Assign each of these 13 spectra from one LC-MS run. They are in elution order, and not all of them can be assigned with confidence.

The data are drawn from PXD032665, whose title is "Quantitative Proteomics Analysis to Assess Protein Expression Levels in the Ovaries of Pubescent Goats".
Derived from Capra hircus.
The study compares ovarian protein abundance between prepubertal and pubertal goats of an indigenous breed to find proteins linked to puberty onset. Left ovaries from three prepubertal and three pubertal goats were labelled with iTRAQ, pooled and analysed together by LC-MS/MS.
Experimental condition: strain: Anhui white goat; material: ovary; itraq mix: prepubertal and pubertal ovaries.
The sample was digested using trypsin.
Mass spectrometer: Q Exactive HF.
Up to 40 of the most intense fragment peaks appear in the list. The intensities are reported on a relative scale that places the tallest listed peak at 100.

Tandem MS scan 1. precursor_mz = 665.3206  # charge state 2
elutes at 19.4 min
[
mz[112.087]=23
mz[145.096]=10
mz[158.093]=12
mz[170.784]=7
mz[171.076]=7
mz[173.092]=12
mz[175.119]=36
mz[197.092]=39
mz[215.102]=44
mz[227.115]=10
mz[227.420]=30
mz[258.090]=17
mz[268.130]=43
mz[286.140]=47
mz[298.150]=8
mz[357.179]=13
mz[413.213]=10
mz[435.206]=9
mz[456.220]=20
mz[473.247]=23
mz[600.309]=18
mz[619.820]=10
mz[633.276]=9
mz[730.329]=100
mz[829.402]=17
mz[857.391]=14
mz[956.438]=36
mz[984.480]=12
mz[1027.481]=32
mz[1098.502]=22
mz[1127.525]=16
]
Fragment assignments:
  175.119 y1 +R
  473.247 y5
  633.276 y6 +C(cam)
  730.329 y7 +P
  215.102 b2 +(ac)-AT
  286.140 b3 +A
  357.179 b4 +A
  600.309 b6 +SR
  857.391 b8 +PC(cam)
  158.093 y1-NH3
  456.220 y5-NH3
  435.206 y8-NH3²⁺
  956.438 y9-NH3
  1027.481 y10-NH3
  1098.502 y11-NH3
  197.092 b2-H2O
  268.130 b3-H2O
  829.402 a8
  145.096 int(TA-CO)
  173.092 int(TA)
  258.090 int(PC(cam))
  112.087 immonium R-NH3
Interpretation: (ac)-ATAASRPC(cam)PGGSR
Estimated probability: 98%
Modified residues: acetylation on the N-terminus and carbamidomethylation on C8
Intensity explained: 84%

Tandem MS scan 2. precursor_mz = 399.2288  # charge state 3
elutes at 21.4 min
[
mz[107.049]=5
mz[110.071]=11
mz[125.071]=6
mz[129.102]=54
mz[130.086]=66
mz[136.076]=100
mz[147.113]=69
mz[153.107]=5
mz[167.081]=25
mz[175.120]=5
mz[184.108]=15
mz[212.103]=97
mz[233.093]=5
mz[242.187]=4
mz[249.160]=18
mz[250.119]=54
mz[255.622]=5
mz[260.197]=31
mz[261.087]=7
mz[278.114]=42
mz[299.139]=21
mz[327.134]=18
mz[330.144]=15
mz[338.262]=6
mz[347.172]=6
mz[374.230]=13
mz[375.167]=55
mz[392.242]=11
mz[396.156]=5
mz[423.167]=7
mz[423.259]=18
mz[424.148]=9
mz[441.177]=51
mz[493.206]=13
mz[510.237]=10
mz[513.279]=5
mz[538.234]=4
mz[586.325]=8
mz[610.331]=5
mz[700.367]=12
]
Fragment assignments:
  175.120 y1 +R
  513.279 y5
  610.331 y6 +P
  392.242 b1 +(itraq8)-S
Interpretation: (itraq8)-SPPPPPSGR
Estimated probability: 70%

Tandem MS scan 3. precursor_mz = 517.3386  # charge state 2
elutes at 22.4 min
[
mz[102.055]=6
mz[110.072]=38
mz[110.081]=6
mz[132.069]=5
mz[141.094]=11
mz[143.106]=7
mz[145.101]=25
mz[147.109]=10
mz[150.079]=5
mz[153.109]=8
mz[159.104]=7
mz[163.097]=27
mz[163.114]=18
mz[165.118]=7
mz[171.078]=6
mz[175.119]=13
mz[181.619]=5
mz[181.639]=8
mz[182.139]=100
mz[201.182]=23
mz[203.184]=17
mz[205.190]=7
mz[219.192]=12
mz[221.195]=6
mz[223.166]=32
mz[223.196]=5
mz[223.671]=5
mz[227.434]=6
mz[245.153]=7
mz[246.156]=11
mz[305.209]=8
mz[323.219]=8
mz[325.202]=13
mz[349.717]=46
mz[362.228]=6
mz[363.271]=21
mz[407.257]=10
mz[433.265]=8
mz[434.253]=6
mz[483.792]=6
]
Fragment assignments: nothing assigned
Interpretation: none found

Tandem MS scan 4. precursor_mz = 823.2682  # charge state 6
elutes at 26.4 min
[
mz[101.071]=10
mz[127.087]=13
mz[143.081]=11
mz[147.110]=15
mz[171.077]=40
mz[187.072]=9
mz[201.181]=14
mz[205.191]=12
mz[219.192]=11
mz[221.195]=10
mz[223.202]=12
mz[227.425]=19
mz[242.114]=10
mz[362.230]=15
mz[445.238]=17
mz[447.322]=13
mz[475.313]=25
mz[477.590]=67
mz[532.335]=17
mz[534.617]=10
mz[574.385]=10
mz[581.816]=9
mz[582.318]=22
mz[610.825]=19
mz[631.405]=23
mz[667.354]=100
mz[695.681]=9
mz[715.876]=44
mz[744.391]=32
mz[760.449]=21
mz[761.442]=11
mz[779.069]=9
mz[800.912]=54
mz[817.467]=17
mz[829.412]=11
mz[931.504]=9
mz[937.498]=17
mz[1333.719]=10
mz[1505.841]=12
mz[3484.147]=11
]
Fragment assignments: nothing assigned
Interpretation: unassigned

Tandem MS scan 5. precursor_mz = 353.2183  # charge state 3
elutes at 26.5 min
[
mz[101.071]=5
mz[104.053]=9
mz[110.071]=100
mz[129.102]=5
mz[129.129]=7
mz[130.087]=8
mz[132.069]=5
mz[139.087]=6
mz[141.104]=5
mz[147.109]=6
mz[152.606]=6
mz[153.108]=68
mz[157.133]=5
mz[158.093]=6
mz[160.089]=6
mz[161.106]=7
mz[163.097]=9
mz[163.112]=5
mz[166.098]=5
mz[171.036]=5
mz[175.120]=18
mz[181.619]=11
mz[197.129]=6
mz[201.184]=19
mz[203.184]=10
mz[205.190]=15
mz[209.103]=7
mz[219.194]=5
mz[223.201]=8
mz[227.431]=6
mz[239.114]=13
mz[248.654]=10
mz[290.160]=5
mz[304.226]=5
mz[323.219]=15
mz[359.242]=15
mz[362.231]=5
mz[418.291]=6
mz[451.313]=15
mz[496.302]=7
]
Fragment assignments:
  175.120 y1 +R
  359.242 y3 +AL
  496.302 y4 +H
  248.654 y4²⁺
  158.093 y1-NH3
  110.071 immonium H
Interpretation: (itraq8)-GLSHALR
Estimated probability: 60%
Lower-ranked matches: (itraq8)-SGLHLAR [10%]
More than one sequence is compatible with the scan.

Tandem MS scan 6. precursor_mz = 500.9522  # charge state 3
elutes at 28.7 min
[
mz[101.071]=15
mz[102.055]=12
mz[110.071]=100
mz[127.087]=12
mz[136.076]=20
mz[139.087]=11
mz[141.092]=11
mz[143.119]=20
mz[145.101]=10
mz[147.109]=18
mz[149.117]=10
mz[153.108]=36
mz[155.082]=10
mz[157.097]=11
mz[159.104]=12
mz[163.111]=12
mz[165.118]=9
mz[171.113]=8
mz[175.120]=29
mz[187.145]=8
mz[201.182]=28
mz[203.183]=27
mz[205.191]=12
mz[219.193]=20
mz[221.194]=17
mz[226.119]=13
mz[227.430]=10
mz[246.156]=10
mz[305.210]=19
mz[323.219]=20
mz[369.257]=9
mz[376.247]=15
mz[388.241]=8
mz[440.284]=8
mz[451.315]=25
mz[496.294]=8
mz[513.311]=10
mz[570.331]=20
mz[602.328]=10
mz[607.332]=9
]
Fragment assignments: nothing assigned
Interpretation: no reliable match

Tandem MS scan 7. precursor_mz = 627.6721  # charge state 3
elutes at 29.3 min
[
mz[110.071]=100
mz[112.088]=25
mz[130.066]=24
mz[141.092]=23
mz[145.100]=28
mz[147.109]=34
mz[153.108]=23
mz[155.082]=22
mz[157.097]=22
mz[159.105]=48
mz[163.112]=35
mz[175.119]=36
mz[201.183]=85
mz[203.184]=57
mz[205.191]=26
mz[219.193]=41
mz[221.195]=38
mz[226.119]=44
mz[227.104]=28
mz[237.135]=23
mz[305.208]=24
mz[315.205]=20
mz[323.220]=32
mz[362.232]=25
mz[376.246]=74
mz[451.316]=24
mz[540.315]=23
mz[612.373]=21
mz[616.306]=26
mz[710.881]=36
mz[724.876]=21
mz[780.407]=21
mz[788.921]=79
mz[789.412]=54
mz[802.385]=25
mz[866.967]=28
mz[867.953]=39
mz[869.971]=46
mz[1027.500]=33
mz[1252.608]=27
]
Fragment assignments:
  616.306 y6
  802.385 y7 +W
  1027.500 y9 +PQ
  1252.608 y11 +PQ
  376.246 b1 +(itraq8)-A
  315.205 b3²⁺ +PR
  540.315 b7²⁺
  227.104 y2-H2O
  612.373 b3-NH3
  112.088 immonium R-NH3
Interpretation: (itraq8)-APRPQPQWTGGREP
Estimated probability: 80%

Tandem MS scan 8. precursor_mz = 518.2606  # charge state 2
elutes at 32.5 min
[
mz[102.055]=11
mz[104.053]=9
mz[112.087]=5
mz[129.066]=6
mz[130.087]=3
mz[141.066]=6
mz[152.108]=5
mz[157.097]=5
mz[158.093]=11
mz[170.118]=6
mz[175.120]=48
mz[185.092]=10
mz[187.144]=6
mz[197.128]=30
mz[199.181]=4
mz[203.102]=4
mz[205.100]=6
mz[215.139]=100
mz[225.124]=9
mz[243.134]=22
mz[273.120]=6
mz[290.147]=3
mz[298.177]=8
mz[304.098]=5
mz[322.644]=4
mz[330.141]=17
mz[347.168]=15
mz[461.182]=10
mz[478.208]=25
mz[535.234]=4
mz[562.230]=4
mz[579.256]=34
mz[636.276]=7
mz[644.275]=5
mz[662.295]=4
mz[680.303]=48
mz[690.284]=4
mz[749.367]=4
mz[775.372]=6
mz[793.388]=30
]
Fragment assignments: nothing assigned
Interpretation: unidentified

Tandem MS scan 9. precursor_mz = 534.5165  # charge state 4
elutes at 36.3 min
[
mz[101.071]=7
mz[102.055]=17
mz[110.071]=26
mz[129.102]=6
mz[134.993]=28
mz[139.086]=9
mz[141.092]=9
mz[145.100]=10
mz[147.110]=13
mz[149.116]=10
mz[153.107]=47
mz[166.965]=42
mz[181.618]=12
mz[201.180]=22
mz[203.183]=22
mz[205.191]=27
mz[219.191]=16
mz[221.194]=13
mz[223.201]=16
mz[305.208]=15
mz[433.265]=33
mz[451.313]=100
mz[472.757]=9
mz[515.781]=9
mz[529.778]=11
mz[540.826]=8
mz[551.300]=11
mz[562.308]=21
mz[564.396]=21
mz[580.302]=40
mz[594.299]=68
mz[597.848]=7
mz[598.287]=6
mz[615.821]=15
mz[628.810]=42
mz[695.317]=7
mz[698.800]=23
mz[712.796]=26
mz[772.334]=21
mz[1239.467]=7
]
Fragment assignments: nothing assigned
Interpretation: not identified

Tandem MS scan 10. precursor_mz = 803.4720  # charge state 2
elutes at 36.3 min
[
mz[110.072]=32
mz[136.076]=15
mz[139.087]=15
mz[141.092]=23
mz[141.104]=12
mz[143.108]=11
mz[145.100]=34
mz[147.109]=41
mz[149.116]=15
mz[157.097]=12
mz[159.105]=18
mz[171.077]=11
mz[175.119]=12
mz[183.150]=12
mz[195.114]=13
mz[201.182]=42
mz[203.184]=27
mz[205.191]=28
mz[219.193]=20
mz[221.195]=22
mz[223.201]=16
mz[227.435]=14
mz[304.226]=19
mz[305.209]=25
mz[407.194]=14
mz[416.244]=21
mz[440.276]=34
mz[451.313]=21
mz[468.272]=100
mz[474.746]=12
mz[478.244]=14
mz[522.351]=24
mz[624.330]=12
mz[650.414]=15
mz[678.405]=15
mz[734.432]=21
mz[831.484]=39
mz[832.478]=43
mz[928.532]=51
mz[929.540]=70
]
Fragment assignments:
  451.313 y1 +K(itraq8)
  522.351 y2 +A
  734.432 y4 +PD
  831.484 y5 +P
  416.244 y5²⁺
  928.532 y6 +P
  468.272 b1 +(itraq8)-Y
  678.405 b3 +PI
  440.276 a1
  650.414 a3
  136.076 immonium Y
  305.209 whole tag
Interpretation: (itraq8)-YPIPPPDAK(itraq8)
Estimated probability: 85%
Modified residues: an iTRAQ 8-plex tag on the N-terminus and an iTRAQ 8-plex tag on K9
Intensity explained: 38%

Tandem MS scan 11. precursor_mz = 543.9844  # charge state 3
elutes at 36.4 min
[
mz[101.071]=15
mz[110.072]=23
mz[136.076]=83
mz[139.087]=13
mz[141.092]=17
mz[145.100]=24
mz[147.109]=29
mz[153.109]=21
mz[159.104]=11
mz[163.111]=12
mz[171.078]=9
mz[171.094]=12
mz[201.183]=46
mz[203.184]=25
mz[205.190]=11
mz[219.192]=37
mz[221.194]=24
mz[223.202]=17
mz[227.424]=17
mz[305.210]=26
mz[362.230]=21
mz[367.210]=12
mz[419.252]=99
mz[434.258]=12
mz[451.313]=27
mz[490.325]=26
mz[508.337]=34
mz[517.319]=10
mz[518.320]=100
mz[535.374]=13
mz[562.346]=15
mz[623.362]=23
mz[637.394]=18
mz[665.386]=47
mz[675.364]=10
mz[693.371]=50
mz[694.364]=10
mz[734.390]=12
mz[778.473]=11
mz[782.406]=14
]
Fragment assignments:
  451.313 y1 +K(itraq8)
  508.337 y2 +G
  623.362 y3 +D
  419.252 b1 +(itraq8)-N
  518.320 b2 +V
  665.386 b3 +F
  778.473 b4 +L
  734.390 y4-NH3
  367.210 y4-H2O²⁺
  490.325 a2
  637.394 a3
  101.071 immonium Q
  305.210 whole tag
Interpretation: (itraq8)-NVFLTQDGK(itraq8)
Estimated probability: 95%
Modified residues: an iTRAQ 8-plex tag on the N-terminus and an iTRAQ 8-plex tag on K9
Intensity explained: 43%

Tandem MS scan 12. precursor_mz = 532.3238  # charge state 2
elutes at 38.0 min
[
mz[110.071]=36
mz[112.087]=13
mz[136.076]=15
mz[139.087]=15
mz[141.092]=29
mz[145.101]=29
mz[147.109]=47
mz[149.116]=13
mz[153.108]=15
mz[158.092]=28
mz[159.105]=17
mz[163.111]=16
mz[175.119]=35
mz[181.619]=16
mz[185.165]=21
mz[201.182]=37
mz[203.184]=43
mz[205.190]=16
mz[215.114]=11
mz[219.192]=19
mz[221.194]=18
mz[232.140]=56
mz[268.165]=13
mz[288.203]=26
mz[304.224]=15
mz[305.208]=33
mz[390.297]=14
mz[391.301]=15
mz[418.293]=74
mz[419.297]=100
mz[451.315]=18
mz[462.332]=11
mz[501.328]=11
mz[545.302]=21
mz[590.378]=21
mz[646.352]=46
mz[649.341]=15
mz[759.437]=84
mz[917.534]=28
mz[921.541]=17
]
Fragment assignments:
  175.119 y1 +R
  232.140 y2 +G
  545.302 y5 +ALE
  646.352 y6 +T
  418.293 b1 +(itraq8)-L
  590.378 b3 +TA
  158.092 y1-NH3
  215.114 y2-NH3
  501.328 b2-H2O
  390.297 a1
  112.087 immonium R-NH3
Interpretation: (itraq8)-LTALEGR
Estimated probability: 80%

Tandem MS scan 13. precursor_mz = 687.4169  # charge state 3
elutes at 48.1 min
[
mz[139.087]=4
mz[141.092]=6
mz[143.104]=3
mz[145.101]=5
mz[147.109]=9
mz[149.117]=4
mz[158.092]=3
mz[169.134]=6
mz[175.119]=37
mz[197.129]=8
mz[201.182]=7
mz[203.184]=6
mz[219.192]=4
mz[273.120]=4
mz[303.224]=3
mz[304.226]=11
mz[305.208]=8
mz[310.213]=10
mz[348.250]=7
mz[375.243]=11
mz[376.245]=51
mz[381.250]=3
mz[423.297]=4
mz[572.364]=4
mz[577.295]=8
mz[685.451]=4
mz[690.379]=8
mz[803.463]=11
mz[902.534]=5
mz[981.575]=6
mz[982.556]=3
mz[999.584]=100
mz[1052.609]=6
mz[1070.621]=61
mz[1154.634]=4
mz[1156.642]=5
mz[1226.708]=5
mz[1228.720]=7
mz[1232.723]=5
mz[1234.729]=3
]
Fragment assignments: nothing assigned
Interpretation: no peptide assigned